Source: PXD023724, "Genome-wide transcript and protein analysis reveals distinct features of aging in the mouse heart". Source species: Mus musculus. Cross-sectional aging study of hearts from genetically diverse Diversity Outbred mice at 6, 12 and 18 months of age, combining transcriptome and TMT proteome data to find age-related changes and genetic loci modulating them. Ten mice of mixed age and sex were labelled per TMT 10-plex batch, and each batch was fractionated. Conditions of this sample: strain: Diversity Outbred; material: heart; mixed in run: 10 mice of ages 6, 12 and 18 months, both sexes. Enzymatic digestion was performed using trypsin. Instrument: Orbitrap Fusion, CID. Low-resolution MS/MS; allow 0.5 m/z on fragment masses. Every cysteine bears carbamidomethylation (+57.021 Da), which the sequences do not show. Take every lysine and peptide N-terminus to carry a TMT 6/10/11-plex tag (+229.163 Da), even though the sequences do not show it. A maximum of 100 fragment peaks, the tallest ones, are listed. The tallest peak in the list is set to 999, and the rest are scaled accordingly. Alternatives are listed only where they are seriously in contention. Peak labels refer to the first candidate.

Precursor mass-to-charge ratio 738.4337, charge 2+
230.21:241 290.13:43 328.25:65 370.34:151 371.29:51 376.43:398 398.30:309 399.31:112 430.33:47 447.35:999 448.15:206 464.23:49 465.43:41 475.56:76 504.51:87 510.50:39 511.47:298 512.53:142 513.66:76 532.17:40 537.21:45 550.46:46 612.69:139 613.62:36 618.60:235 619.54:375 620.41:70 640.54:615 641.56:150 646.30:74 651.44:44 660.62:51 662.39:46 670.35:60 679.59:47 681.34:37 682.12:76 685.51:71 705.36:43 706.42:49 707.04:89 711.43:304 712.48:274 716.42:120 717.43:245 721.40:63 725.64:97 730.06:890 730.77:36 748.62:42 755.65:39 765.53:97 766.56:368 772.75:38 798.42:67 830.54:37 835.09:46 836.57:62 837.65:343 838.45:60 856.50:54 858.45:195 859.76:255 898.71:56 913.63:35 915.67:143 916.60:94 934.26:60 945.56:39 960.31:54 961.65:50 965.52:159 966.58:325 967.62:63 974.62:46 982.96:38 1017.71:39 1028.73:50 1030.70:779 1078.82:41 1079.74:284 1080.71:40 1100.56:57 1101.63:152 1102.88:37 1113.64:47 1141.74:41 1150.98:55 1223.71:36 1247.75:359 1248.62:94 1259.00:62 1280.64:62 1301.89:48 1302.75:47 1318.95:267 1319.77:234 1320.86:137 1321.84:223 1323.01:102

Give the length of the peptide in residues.
A total of 10 residues.

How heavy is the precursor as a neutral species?
1474.853 Da = 2 × (m/z − 1.00728).

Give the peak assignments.
y1 +K: 376.43
y2 +A: 447.35
y4 +GN: 618.60
y5 +F: 765.53
y6 +A: 836.57
y7 +E: 965.52
b2 +PA: 398.30
b3 +L: 511.47
b4 +E: 640.54
b5 +A: 711.43
b6 +F: 858.45
b7 +G: 915.67
b9 +NA: 1100.56
y2-NH3: 430.33
a2: 370.34
a6: 830.54
b2 M+1: 399.31
y2 M+1: 448.15
b4 M+1: 641.56
b7 M+1: 916.60

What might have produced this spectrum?
PALEAFGNAK (0.99)

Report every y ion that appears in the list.
y1, y2, y4, y5, y6 and y7.

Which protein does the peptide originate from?
Myosin-6 (Myh6, Q02566), residues 226 to 235; number of other genes with the same peptide: 1.

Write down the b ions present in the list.
b2, b3, b4, b5, b6, b7 and b9.